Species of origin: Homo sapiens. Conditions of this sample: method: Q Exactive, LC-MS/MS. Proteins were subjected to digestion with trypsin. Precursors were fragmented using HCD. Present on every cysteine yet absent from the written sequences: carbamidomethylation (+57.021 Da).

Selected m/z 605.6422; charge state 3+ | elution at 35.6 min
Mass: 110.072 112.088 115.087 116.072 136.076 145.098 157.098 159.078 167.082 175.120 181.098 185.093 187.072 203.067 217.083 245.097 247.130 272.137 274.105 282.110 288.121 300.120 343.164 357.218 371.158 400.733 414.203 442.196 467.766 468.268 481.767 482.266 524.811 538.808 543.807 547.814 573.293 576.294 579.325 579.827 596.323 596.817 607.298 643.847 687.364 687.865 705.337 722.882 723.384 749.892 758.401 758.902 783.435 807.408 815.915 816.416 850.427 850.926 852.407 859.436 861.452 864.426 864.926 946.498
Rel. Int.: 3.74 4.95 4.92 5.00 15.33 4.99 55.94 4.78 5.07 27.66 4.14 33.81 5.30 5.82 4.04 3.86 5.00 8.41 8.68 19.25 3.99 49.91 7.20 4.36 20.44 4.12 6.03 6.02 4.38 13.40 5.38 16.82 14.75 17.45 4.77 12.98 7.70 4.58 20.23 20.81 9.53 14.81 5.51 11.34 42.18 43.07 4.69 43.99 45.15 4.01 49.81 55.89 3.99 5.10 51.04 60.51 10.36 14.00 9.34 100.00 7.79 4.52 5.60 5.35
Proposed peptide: PSDAASEAARPATSTLNR (prob. 0.99)
Modifications: none
Theoretical neutral mass: 1813.8919 Da
Precursor error: +7.1 ppm
Source protein: Eukaryotic translation initiation factor 4 gamma 1 (EIF4G1, Q04637)
Location: 1105-1122
Protein's organism: Homo sapiens
Measured neutral mass: 1813.905 Da
Residues the ladder does not order: A9-N17
Assigned peaks: [(175.12, "y1"), (543.81, "y10(2+)"), (579.33, "y11(2+)"), (643.85, "y12(2+)"), (687.36, "y13(2+)"), (722.88, "y14(2+)"), (758.40, "y15(2+)"), (815.92, "y16(2+)"), (859.44, "y17(2+)"), (573.29, "y17(3+)"), (185.09, "b2"), (300.12, "b3"), (371.16, "b4"), (442.20, "b5"), (272.14, "y2-NH3"), (749.89, "y15-NH3(2+)"), (807.41, "y16-NH3(2+)"), (850.43, "y17-H2O(2+)"), (167.08, "b2-H2O"), (282.11, "b3-H2O"), (157.10, "a2"), (343.16, "a4"), (414.20, "a5"), (159.08, "AS internal"), (187.07, "DA internal"), (203.07, "SD internal"), (217.08, "SE internal"), (274.11, "SDA internal"), (288.12, "ASE internal"), (112.09, "immonium R-NH3"), (579.83, "y11(2+) isotope"), (687.87, "y13(2+) isotope"), (723.38, "y14(2+) isotope"), (758.90, "y15(2+) isotope"), (816.42, "y16(2+) isotope"), (850.93, "y17-H2O(2+) isotope")]